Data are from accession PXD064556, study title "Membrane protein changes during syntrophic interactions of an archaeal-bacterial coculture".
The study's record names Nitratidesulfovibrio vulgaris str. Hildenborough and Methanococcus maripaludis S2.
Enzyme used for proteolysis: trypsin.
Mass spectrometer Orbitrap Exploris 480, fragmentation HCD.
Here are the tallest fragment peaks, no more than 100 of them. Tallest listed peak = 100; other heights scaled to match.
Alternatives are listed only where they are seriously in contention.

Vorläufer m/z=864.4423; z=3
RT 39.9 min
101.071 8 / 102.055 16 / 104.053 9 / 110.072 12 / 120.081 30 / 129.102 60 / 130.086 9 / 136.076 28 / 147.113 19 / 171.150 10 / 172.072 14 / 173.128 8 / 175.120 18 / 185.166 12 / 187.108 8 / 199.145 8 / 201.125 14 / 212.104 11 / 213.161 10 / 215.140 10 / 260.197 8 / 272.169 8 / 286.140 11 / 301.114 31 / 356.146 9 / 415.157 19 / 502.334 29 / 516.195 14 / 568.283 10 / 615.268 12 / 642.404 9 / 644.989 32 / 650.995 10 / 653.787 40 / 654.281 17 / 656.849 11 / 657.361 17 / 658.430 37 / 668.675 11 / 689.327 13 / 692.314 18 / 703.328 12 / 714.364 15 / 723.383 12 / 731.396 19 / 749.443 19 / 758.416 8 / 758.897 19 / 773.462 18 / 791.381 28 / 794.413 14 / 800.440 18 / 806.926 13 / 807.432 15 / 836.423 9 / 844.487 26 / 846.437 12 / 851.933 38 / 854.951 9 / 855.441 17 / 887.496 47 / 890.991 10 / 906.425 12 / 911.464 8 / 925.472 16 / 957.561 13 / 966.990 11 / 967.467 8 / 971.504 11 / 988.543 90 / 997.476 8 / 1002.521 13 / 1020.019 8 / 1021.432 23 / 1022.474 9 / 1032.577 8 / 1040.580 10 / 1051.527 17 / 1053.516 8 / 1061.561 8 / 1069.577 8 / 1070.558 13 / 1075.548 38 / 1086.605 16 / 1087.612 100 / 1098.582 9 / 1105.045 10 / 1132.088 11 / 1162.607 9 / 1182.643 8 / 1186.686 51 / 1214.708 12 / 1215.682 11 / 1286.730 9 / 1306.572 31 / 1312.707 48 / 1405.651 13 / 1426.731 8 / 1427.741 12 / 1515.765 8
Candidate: GMDKM[Oxidation]LVDDLGDVVVTNDGVTILR [likely, 70%]; else GM[Oxidation]DKMLVDDLGDVVVTNDGVTILR [unlikely, 30%]
The fragments leave the site open.
Neutral mass: 2590.305 Da
Annotation (top candidate): 175.120 y1; 502.334 y4; 658.430 y6; 773.462 y7; 887.496 y8; 988.543 y9; 1087.612 y10; 1186.686 y11; 692.314 b6; 791.381 b7; 1021.432 b9; 1306.572 b12; 653.787 b12^2; 1405.651 b13; 703.328 b13^2; 967.467 b18^2; 971.504 y9-NH3; 415.157 b4-NH3; 286.140 DLG internal; 104.053 Imm-M